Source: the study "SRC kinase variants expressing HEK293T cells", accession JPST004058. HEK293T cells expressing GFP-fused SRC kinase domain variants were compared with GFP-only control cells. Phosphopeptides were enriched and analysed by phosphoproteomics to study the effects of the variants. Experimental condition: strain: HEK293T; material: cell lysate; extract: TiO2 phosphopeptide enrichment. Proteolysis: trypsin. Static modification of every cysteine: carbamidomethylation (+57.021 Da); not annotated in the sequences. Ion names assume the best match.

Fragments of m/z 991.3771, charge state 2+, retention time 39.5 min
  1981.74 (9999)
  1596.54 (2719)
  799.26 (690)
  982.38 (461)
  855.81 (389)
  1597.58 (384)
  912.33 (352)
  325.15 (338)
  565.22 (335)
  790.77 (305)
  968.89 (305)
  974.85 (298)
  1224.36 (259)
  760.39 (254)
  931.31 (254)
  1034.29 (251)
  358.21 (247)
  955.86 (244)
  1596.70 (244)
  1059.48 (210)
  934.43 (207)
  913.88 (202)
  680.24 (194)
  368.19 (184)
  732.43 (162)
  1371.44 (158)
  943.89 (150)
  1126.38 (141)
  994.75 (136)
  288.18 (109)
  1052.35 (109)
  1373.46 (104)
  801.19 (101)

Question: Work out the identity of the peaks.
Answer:
  565.22 y3 +FY(ph)R
  680.24 y4 +D
  1224.36 y8
  1371.44 y9 +F
  1596.54 y11 +PQ
  912.33 y14(2+) +GGL
  955.86 y15(2+) +S
  1059.48 b11
  1034.29 y6-H2O
  368.19 b5-H2O
  982.38 prec-H2O(2+)
  1981.74 prec

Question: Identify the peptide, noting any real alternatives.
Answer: ASGGLPQFGDEY(ph)DFY(ph)R, probability 99%